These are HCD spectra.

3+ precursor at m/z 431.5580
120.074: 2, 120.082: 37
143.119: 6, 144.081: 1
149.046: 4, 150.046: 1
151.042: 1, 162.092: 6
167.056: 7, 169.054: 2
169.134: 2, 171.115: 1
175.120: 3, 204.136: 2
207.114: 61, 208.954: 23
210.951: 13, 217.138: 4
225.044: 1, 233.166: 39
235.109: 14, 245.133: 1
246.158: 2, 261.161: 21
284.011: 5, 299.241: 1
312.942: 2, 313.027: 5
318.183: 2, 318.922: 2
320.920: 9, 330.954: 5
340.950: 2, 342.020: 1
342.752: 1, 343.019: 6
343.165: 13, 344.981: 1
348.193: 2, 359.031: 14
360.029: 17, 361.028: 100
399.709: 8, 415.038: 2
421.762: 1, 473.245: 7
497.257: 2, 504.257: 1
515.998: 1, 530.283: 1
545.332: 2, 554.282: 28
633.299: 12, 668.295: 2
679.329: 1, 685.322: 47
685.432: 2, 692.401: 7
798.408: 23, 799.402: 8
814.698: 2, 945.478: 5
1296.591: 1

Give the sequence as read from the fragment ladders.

Precursor record: m/z 431.5580 | charge 3+ | neutral mass 1291.652 Da.

Beginning at water plus a proton (19.018), read the y ions from the C-terminus:
y1 175.120: +156.102 = R
y2 246.158: +71.038 = A
y4 497.257: +251.099 = a gap consistent with H + N
y5 554.282: +57.025 = G
y6 685.322: +131.040 = M
y7 798.408: +113.086 = L/I
y8 945.478: +147.070 = F
Delta mass, final y ion to intact peptide (MH+): 347.18 = a gap that this step does not resolve

b ladder as read from the N-terminus, with a proton (1.007) as the base:
b2 235.109: +234.102 = a gap consistent with A + Y, or F + S, or H + P
b3 348.193: +113.084 = L/I

From these steps alone: [234.102]LFLMG[251.099]AR. L stands for leucine or isoleucine, which have the same mass.

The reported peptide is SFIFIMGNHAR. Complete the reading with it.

- SF: calculated 234.100, observed 234.102
- NH: calculated 251.102, observed 251.099
Total: 1291.650 Da calculated, 1291.652 Da from the precursor.

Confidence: 0.99
Peak labels: 207.11 a2, 685.32 y6, 233.17 internal-FI-CO, 120.08 F immonium, 554.28 y5, 798.41 y7, 261.16 internal-FI, 235.11 b2, 343.17 y6^2, 399.71 y7^2, 473.25 y8^2, 945.48 y8, 217.14 internal-IM-CO, 175.12 y1, 668.30 y6-NH3, 246.16 y2, 497.26 y4, 348.19 b3, 245.13 internal-IM